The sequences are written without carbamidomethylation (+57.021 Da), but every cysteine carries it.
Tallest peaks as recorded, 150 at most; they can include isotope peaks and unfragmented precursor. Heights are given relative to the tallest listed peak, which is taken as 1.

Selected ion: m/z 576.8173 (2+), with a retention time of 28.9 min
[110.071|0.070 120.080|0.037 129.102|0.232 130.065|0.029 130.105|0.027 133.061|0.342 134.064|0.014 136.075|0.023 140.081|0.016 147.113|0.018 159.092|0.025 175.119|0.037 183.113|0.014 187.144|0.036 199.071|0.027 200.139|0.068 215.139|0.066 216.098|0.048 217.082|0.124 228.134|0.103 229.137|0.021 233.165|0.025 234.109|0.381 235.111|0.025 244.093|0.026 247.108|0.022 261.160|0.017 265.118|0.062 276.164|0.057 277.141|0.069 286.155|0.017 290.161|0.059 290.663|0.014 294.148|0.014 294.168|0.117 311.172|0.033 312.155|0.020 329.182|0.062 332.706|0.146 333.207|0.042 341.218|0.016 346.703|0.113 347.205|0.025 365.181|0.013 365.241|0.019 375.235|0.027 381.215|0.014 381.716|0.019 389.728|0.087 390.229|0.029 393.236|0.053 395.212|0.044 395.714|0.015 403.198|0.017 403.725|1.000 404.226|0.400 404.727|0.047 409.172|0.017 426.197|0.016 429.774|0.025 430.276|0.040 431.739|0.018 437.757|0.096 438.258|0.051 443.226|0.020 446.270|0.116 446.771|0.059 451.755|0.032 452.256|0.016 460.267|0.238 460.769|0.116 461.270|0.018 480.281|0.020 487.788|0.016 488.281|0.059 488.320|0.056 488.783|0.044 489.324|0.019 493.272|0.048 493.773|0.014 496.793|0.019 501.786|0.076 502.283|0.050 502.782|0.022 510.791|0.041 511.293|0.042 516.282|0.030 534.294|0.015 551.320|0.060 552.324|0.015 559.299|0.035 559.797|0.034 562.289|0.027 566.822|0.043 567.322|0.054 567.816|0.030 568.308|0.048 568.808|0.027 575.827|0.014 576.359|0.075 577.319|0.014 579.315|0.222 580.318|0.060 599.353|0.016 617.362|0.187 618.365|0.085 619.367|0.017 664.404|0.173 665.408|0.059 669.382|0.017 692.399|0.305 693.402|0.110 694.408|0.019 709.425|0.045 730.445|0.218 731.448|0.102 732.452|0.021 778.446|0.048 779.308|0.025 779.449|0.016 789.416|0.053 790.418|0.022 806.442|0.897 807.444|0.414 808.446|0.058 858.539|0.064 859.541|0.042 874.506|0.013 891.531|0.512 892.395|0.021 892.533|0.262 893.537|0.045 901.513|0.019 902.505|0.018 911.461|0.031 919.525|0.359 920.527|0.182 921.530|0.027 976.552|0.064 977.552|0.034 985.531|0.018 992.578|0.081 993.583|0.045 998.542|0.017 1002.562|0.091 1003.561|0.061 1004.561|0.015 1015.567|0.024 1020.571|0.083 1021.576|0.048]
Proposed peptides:
1. HRVWINLTN	low, 50%
2. HRVWLNLTN	low, 50%
These differ only by I and L, which have the same mass.
Neutral mass: 1151.620 Da
Peak assignments for the leading candidate:
110.071 → H immonium
133.061 → y1
134.064 → y1 13C
159.092 → W immonium
187.144 → LT-CO internal
200.139 → IN-CO internal
215.139 → LT internal
216.098 → y2-H2O
217.082 → y2-NH3
228.134 → IN internal
229.137 → IN internal 13C
234.109 → y2
235.111 → y2 13C
277.141 → b2-NH3
286.155 → VW internal
290.161 → b4(2+)
290.663 → b4(2+) 13C
294.168 → b2
329.182 → y3-H2O
341.218 → INL internal
346.703 → b5(2+)
347.205 → b5(2+) 13C
365.241 → a3
393.236 → b3
395.212 → b6-NH3(2+)
395.714 → b6-NH3(2+) 13C
403.725 → b6(2+)
404.226 → b6(2+) 13C
404.727 → b6(2+) 13C2
443.226 → y4-H2O
451.755 → b7-NH3(2+)
452.256 → b7-NH3(2+) 13C
460.267 → b7(2+)
460.769 → b7(2+) 13C
461.270 → b7(2+) 13C2
501.786 → b8-H2O(2+)
502.283 → b8-H2O(2+) 13C
502.782 → b8-H2O(2+) 13C2
510.791 → b8(2+)
511.293 → b8(2+) 13C
551.320 → a4
552.324 → a4 13C
562.289 → b4-NH3
567.816 → prec-H2O(2+)
568.308 → prec-NH3(2+)
568.808 → prec-NH3(2+) 13C
579.315 → b4
580.318 → b4 13C
664.404 → a5
665.408 → a5 13C
692.399 → b5
693.402 → b5 13C
694.408 → b5 13C2
778.446 → a6
779.449 → a6 13C
789.416 → b6-NH3
790.418 → b6-NH3 13C
806.442 → b6
807.444 → b6 13C
808.446 → b6 13C2
891.531 → a7
892.533 → a7 13C
893.537 → a7 13C2
901.513 → b7-H2O
902.505 → b7-NH3
919.525 → b7
920.527 → b7 13C
921.530 → b7 13C2
992.578 → a8
993.583 → a8 13C
998.542 → y8-NH3
1002.562 → b8-H2O
1003.561 → b8-H2O 13C
1004.561 → b8-H2O 13C2
1015.567 → y8
1020.571 → b8
1021.576 → b8 13C

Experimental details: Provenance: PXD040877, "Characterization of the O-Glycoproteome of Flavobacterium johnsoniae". Organism of origin: Flavobacterium johnsoniae UW101. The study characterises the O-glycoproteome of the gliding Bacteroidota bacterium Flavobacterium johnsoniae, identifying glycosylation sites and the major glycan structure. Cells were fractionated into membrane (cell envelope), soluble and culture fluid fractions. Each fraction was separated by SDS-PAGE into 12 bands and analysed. Recorded for this sample: strain: UW101; extract: SDS-PAGE gel bands, trypsin digest. The proteins were cleaved with trypsin. The measurements were made on Orbitrap Fusion Lumos.